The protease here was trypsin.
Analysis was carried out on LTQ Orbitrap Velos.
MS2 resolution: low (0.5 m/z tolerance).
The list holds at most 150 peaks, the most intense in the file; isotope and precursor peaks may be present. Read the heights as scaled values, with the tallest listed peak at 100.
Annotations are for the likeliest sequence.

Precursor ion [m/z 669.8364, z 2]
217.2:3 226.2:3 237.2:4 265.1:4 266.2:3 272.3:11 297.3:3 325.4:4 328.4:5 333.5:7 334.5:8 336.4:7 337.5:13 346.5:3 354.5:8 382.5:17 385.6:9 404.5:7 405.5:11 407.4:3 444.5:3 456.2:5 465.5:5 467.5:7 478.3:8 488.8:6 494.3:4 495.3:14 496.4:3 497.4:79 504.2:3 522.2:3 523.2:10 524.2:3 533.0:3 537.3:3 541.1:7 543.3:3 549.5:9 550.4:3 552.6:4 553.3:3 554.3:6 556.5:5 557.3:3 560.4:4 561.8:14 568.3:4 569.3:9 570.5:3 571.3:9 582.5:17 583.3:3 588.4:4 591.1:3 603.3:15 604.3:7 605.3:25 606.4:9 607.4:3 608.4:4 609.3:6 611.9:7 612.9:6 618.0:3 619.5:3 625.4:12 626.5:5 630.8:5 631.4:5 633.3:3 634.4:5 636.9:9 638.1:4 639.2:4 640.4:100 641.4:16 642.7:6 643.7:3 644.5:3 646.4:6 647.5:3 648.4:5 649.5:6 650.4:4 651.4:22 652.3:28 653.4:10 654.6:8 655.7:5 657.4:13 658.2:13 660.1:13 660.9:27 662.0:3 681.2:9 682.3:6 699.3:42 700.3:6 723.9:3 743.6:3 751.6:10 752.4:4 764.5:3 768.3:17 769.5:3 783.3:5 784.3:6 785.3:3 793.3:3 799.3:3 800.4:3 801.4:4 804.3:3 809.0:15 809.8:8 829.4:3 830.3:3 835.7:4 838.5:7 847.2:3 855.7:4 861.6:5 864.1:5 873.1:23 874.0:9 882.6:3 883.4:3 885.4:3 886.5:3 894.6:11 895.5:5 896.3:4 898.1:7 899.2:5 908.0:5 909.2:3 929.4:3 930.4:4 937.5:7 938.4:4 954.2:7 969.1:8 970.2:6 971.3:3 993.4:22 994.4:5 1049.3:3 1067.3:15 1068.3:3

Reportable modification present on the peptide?
No, nothing to report.

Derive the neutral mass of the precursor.
Mass (neutral) 1337.658 Da, computed as (m/z − 1.00728) × 2.

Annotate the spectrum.
| m/z | ion |
|---|---|
| 272.3 | y2 +PR |
| 456.2 | y4 +AL |
| 640.4 | y6 +PS |
| 768.3 | y7 +Q |
| 993.4 | y9 +PQ |
| 497.4 | y9(2+) |
| 561.8 | y10(2+) +E |
| 571.3 | b5 |
| 699.3 | b6 +Q |
| 954.2 | b9 +PSA |
| 1067.3 | b10 +L |
| 681.2 | b6-H2O |
| 660.9 | precursor-H2O(2+) |
| 641.4 | y6 M+1 |
| 700.3 | b6 M+1 |
| 769.5 | y7 M+1 |
| 994.4 | y9 M+1 |
| 1068.3 | b10 M+1 |

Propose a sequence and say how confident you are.
TDEPQQPSALPR
Estimated probability: 0.99
Alternatives: none